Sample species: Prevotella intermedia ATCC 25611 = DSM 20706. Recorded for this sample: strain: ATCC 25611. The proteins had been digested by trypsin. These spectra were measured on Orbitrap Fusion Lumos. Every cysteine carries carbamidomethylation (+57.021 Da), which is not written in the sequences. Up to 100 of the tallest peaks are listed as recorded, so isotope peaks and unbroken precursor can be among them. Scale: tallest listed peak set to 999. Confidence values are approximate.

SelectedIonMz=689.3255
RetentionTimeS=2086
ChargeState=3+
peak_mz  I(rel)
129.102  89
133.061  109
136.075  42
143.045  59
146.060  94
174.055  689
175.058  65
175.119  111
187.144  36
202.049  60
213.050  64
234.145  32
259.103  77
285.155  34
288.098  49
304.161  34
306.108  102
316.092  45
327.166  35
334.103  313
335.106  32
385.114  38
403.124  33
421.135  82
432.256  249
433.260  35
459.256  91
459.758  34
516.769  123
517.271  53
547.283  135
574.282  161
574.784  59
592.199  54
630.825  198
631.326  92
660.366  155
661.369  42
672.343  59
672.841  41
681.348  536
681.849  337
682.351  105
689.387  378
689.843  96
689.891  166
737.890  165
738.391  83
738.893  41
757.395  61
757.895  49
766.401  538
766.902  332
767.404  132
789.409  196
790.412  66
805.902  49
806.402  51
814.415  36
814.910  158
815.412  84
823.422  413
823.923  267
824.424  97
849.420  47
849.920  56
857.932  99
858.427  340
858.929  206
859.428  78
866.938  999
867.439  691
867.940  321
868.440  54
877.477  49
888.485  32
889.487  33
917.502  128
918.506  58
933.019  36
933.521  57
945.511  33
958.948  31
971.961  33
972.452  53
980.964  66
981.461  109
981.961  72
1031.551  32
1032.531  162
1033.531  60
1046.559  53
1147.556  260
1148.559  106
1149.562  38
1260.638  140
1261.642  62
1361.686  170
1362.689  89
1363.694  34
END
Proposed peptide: DW[Dioxidation]SNGLTLDDKEIDKER
How sure: probable
Error: -2.6 ppm
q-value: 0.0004
Residues the ladder does not order: D1-W2
Labelled peaks:
  175.119 y1 +R
  304.161 y2 +E
  432.256 y3 +K
  547.283 y4 +D
  660.366 y5 +I
  789.409 y6 +E
  917.502 y7 +K
  459.256 y7²⁺
  1032.531 y8 +D
  516.769 y8²⁺
  1147.556 y9 +D
  574.282 y9²⁺
  1260.638 y10 +L
  630.825 y10²⁺
  1361.686 y11 +T
  681.348 y11²⁺
  737.890 y12²⁺ +L
  766.401 y13²⁺ +G
  823.422 y14²⁺ +N
  866.938 y15²⁺ +S
  334.103 b2 +DW[Dioxidation]
  421.135 b3 +S
  592.199 b5 +NG
  672.343 y11-H2O²⁺
  757.395 y13-H2O²⁺
  814.415 y14-H2O²⁺
  814.910 y14-NH3²⁺
  857.932 y15-H2O²⁺
  858.427 y15-NH3²⁺
  316.092 b2-H2O
  403.124 b3-H2O
  306.108 a2
  259.103 internal SNG
  285.155 internal NGL
  335.106 b2 M+1
  433.260 y3 M+1
  459.758 y7²⁺ M+1
  517.271 y8²⁺ M+1
  574.784 y9²⁺ M+1
  631.326 y10²⁺ M+1
  661.369 y5 M+1
  672.841 y11-H2O²⁺ M+1
  681.849 y11²⁺ M+1
  682.351 y11²⁺ M+2
  738.391 y12²⁺ M+1
  738.893 y12²⁺ M+2
  757.895 y13-H2O²⁺ M+1
  766.902 y13²⁺ M+1
  767.404 y13²⁺ M+2
  790.412 y6 M+1
  815.412 y14-NH3²⁺ M+1
  823.923 y14²⁺ M+1
  824.424 y14²⁺ M+2
  858.929 y15-NH3²⁺ M+1
  859.428 y15-NH3²⁺ M+2
  867.439 y15²⁺ M+1
  867.940 y15²⁺ M+2
  868.440 y15²⁺ M+3
  918.506 y7 M+1
  1033.531 y8 M+1
  1148.559 y9 M+1
  1149.562 y9 M+2
  1261.642 y10 M+1
  1362.689 y11 M+1
  1363.694 y11 M+2